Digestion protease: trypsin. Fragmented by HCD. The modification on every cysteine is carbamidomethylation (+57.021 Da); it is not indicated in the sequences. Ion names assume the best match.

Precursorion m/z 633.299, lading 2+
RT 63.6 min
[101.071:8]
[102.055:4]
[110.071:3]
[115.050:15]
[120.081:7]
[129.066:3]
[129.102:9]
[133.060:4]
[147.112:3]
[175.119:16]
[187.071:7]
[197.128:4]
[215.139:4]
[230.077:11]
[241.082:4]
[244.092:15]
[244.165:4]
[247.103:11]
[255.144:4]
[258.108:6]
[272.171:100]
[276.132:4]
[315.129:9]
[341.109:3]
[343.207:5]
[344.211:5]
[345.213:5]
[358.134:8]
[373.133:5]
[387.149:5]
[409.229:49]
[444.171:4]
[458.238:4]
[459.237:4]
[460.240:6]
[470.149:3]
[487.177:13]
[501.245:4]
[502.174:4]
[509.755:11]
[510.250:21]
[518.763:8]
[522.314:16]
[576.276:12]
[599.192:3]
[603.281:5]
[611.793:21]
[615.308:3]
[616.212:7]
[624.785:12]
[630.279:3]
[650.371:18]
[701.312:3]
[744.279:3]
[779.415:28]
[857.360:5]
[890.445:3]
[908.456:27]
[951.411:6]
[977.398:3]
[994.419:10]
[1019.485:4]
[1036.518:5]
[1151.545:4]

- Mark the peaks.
  175.119 y1 | 272.171 y2 | 409.229 y3 | 522.314 y4 | 650.371 y5 | 779.415 y6 | 908.456 y7 | 1036.518 y8 | 518.763 y8++ | 1151.545 y9 | 576.276 y9++ | 115.050 b1 | 230.077 b2 | 358.134 b3 | 487.177 b4 | 744.279 b6 | 857.360 b7 | 994.419 b8 | 255.144 y2-NH3 | 890.445 y7-H2O | 1019.485 y8-NH3 | 509.755 y8-H2O++ | 510.250 y8-NH3++ | 341.109 b3-NH3 | 470.149 b4-NH3 | 599.192 b5-NH3 | 977.398 b8-NH3 | 624.785 prec-NH3++ | 244.092 DQ internal | 258.108 QE internal | 373.133 DQE internal | 387.149 QEE internal | 502.174 DQEE internal | 101.071 imm Q | 102.055 imm E | 110.071 imm H

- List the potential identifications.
  (carb)-ADQEEQIHPR [0.99]

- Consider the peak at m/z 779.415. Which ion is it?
  m/z 779.415, ion y6, the last 6 residues (EQIHPR), charge 1+.